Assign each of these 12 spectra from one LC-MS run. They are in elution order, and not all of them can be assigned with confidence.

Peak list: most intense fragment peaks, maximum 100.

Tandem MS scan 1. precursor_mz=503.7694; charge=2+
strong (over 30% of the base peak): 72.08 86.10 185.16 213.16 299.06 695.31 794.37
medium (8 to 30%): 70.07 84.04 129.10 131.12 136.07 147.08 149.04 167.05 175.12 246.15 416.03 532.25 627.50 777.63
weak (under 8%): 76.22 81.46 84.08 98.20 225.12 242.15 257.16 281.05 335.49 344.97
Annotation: 175.12: y1+, 532.25: y4+, 695.31: y5+, 794.37: y6+, 213.16: b2+, 185.16: a2+, 72.08: imm. V, 86.10: imm. L/I, 136.07: imm. Y
Assignment: LVVYGE[Carbamidomethyl]NR
Est. probability: 70%
Alternatives: anything else, probability 30%

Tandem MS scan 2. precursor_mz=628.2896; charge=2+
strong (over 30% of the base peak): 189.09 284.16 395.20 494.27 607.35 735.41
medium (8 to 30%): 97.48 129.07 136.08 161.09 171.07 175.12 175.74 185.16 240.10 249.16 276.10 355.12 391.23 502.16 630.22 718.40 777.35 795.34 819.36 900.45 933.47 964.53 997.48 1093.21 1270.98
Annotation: 175.12: y1+, 395.20: y3+, 494.27: y4+, 607.35: y5+, 735.41: y6+, 997.48: y8+, 933.47: y8-CH4SO+, 240.10: b2-H2O+, 355.12: b3-H2O+, 502.16: b4-H2O+, 630.22: b5-H2O+, 276.10: int M[Oxidation]Q, 136.08: imm. Y
Assignment: EQDM[Oxidation]QIVGYR as its M+1 isotope
Est. probability: 90%

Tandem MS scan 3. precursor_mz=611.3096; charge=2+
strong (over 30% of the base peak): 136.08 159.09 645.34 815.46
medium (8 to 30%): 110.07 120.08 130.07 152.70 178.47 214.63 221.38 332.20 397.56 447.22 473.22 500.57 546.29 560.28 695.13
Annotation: 332.20: y3+, 447.22: y4+, 546.29: y5+, 645.34: y6+, 815.46: y8+, 136.08: imm. Y
Assignment: YDQGIVVN[Deamidated]GQK
Est. probability: 95%

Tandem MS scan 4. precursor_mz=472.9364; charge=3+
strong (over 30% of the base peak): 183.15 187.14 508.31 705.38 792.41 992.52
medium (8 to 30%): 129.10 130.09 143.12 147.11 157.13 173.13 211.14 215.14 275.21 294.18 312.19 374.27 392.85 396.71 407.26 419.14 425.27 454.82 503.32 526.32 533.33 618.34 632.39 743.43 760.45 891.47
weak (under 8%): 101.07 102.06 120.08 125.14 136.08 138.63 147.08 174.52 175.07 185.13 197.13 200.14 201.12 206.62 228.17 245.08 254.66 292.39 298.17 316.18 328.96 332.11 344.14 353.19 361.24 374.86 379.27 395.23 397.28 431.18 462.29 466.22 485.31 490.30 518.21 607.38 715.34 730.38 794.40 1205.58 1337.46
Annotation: 147.11: y1+, 275.21: y2+, 374.27: y3+, 503.32: y4+, 618.34: y5+, 705.38: y6+, 353.19: y6++, 792.41: y7+, 396.71: y7++, 891.47: y8+, 992.52: y9+, 211.14: b2+, 312.19: b3+, 425.27: b4+, 526.32: b5+, 129.10: y1-H2O+, 130.09: y1-NH3+, 485.31: y4-H2O+, 294.18: b3-H2O+, 407.26: b4-H2O+, 508.31: b5-H2O+, 607.38: b6-H2O+, 183.15: a2+, 147.08: int SS-CO, 173.13: int TV-CO, 175.07: int SS, 187.14: int IT-CO, 197.13: int IT-H2O, 201.12: int TV, 215.14: int IT, 228.17: int VK, 245.08: int DE, 298.17: int TIT-H2O, 316.18: int TIT, 332.11: int SDE, 344.14: int DEV, 419.14: int SSDE, 431.18: int SDEV, 102.06: imm. E
Assignment: PITITVSSDEVKK
Est. probability: 99%

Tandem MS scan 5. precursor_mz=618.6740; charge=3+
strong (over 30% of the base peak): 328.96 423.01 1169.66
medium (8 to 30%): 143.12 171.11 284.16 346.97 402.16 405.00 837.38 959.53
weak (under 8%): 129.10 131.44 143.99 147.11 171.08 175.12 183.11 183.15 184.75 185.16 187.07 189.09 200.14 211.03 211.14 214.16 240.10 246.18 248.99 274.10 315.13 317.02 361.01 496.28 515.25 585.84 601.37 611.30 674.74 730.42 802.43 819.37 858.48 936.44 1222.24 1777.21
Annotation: 175.12: y1+, 601.37: y4+, 730.42: y5+, 858.48: y6+, 959.53: y7+, 1169.66: y9+, 171.11: b2+, 143.12: a2+, 274.10: int SGE, 315.13: int GEQ, 402.16: int SGEQ
Assignment: VASGEQLPLTQEQIK[Carbamidomethyl]R
Est. probability: 20%
Alternatives: VASGEQLPLTQE[Carbamidomethyl]QIKR, probability 15%; anything else, probability 65%
Too few site-determining ions to place the modification firmly.

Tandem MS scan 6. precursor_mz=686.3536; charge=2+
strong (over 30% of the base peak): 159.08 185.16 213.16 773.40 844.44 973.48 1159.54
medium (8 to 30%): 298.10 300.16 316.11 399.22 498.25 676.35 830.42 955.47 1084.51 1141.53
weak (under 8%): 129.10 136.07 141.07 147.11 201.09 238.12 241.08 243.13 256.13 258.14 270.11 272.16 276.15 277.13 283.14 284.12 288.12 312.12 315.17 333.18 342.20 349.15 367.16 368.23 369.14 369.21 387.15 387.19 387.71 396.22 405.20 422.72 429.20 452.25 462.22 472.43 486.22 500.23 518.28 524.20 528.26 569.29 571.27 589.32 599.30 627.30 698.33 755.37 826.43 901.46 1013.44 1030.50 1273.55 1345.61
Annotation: 147.11: y1+, 276.15: y2+, 405.20: y3+, 518.28: y4+, 589.32: y5+, 676.35: y6+, 773.40: y7+, 844.44: y8+, 422.72: y8++, 973.48: y9+, 1159.54: y10+, 213.16: b2+, 399.22: b3+, 528.26: b4+, 599.30: b5+, 129.10: y1-H2O+, 258.14: y2-H2O+, 826.43: y8-H2O+, 955.47: y9-H2O+, 1141.53: y10-H2O+, 571.27: y10-H2O++, 185.16: a2+, 141.07: int SA-H2O, 159.08: int SA, 201.09: int EA, 238.12: int APS-H2O, 243.13: int LE, 256.13: int APS, 272.16: int SAL, 288.12: int E[Carbamidomethyl]E-CO, 298.10: int E[Carbamidomethyl]E-H2O, 300.16: int IE[Carbamidomethyl], 316.11: int E[Carbamidomethyl]E, 369.14: int E[Carbamidomethyl]EA-H2O, 369.21: int PSAL, 387.15: int E[Carbamidomethyl]EA, 429.20: int IE[Carbamidomethyl]E, 498.25: int PSALE, 500.23: int IE[Carbamidomethyl]EA, 627.30: int PSALEE
Assignment: VIE[Carbamidomethyl]EAPSALEEK
Est. probability: 75%
Alternatives: anything else, probability 25%

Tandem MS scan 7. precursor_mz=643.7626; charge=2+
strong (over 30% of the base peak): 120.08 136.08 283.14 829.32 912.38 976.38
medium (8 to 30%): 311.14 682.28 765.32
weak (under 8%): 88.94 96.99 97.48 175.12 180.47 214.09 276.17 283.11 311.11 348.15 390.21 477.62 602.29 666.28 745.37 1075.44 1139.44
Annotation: 175.12: y1+, 276.17: y2+, 390.21: y3+, 682.28: y5+, 829.32: y6+, 976.38: y7+, 1139.44: y8+, 311.14: b2+, 765.32: y6-CH4SO+, 912.38: y7-CH4SO+, 1075.44: y8-CH4SO+, 283.14: a2+, 120.08: imm. F, 136.08: imm. Y
Assignment: FYFM[Oxidation]EM[Dioxidation]NTR
Est. probability: 90%

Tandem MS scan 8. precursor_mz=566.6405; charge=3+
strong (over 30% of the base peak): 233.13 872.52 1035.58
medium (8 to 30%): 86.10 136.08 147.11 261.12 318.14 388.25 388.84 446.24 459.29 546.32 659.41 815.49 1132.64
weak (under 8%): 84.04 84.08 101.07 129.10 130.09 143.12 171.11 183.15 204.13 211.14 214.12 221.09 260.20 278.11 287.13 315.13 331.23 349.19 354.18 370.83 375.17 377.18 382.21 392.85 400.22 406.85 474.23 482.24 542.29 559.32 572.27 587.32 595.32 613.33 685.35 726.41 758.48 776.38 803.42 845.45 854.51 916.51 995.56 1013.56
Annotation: 147.11: y1+, 260.20: y2+, 388.25: y3+, 803.42: y6+, 916.51: y7+, 1013.56: y8+, 171.11: b2+, 572.27: b6+, 685.35: b7+, 129.10: y1-H2O+, 130.09: y1-NH3+, 995.56: y8-H2O+, 143.12: a2+, 84.04: imm. E-H2O, 84.08: imm. K-NH3, 86.10: imm. L/I, 101.07: imm. Q
Assignment: VASGEQLPLTQE[Carbamidomethyl]QIK
Est. probability: 40%
Alternatives: anything else, probability 60%

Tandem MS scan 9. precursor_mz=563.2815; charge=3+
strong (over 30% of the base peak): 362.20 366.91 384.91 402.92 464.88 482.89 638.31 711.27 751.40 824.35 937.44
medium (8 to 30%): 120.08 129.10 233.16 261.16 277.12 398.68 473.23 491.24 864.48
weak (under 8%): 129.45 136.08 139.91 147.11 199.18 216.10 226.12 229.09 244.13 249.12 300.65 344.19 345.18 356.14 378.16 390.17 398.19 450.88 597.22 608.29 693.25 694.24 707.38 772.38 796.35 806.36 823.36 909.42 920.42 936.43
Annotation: 147.11: y1+, 261.16: y2+, 362.20: y3+, 491.24: y4+, 638.31: y5+, 751.40: y6+, 864.48: y7+, 216.10: b2+, 597.22: b5+, 711.27: b6+, 356.14: b6++, 824.35: b7+, 937.44: b8+, 129.10: y1-H2O+, 244.13: y2-NH3+, 344.19: y3-H2O+, 345.18: y3-NH3+, 473.23: y4-H2O+, 693.25: b6-H2O+, 694.24: b6-NH3+, 920.42: b8-NH3+, 249.12: int FE-CO, 277.12: int FE, 378.16: int FET, 120.08: imm. F
Assignment: SQEHN[Deamidated]NLLIFETNK
Est. probability: 75%
Alternatives: SQEHNN[Deamidated]LLIFETNK, probability 10%; SQ[Deamidated]EHNNLLIFETNK, probability 10%
Too few site-determining ions to place the modification firmly.

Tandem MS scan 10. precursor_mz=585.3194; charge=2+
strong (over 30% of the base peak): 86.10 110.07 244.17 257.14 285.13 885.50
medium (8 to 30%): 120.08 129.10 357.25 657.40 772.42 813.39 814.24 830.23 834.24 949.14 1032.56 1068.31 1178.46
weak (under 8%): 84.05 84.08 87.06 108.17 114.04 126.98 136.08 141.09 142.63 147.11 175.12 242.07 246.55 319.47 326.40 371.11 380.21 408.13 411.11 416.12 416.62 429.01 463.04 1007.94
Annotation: 147.11: y1+, 244.17: y2+, 357.25: y3+, 657.40: y6+, 772.42: y7+, 885.50: y8+, 1032.56: y9+, 285.13: b2+, 813.39: b7+, 129.10: y1-H2O+, 380.21: b3-H2O+, 257.14: a2+, 84.08: imm. K-NH3, 86.10: imm. L/I, 87.06: imm. N, 110.07: imm. H, 120.08: imm. F
Assignment: HFLN[Deamidated]SVNLPK
Est. probability: 80%
Alternatives: HFLNSVN[Deamidated]LPK, probability 15%
Too few site-determining ions to place the modification firmly.

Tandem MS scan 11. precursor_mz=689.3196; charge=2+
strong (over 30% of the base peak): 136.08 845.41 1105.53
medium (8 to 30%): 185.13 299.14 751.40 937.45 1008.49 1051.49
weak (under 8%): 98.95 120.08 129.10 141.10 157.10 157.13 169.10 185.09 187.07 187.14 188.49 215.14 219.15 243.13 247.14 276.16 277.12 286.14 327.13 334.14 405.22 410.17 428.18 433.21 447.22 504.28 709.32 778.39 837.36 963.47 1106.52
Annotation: 447.22: y4+, 709.32: y6+, 837.36: y7+, 1051.49: y9+, 327.13: b2+, 428.18: b3+, 129.10: y1-H2O+, 410.17: b3-H2O+, 299.14: a2+, 120.08: imm. F, 136.08: imm. Y
Assignment: YYTIQFDNDAK
Est. probability: 75%
Alternatives: anything else, probability 25%

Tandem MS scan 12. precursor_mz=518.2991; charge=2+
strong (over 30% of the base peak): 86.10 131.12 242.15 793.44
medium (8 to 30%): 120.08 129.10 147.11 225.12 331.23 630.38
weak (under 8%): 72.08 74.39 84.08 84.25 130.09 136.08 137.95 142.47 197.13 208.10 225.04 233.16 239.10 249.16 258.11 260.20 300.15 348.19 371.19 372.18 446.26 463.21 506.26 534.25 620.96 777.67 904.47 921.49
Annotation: 147.11: y1+, 260.20: y2+, 331.23: y3+, 446.26: y4+, 630.38: y6+, 793.44: y7+, 921.49: y8+, 242.15: b2+, 129.10: y1-H2O+, 130.09: y1-NH3+, 904.47: y8-NH3+, 225.12: b2-NH3+, 258.11: int ADA, 300.15: int LAD, 348.19: int YLA, 371.19: int LADA, 84.08: imm. K-NH3, 86.10: imm. L/I, 136.08: imm. Y
Assignment: LQYLADALK as its M+1 isotope
Est. probability: 99%

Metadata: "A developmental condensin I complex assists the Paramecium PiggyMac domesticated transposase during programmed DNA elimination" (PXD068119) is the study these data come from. The analysed material came from Paramecium tetraurelia. The digesting enzyme was trypsin. The mass spectrometer used for acquisition was timsTOF Pro 2.